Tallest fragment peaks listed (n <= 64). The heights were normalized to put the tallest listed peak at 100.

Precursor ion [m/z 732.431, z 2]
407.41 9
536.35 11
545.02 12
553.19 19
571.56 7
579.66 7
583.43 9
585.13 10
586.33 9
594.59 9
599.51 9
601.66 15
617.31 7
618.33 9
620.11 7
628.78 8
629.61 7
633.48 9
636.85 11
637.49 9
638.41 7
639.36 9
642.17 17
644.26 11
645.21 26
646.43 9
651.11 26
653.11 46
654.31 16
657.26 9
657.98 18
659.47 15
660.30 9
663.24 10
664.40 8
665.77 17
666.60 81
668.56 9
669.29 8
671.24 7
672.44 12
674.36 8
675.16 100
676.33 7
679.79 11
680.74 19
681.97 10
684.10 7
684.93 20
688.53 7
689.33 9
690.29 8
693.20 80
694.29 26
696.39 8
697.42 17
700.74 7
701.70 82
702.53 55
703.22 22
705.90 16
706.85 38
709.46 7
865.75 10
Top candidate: DLLTRRRGHVLQ
Confidence: almost certain, 99%
Modified residues: none
Cleavages seen: 4 of 11
Species: Schizosaccharomyces pombe
Precursor neutral mass: 1462.847 Da
Order not fixed by the main ion series: L2-R5, G8-Q12
Fragment assignments: 553.19 y5, 709.46 y6, 675.16 y11++, 599.51 b5

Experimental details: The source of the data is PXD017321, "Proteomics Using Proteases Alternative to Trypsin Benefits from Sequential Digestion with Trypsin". Sample origin: Schizosaccharomyces pombe OY26. Conditions of this sample: strain: oy26; material: whole cell lysate; extract: in-gel digest with AspN. The digest was prepared with Asp-N. Spectra were recorded on LTQ Orbitrap Elite using CID fragmentation. Fragment tolerance: 0.5 m/z.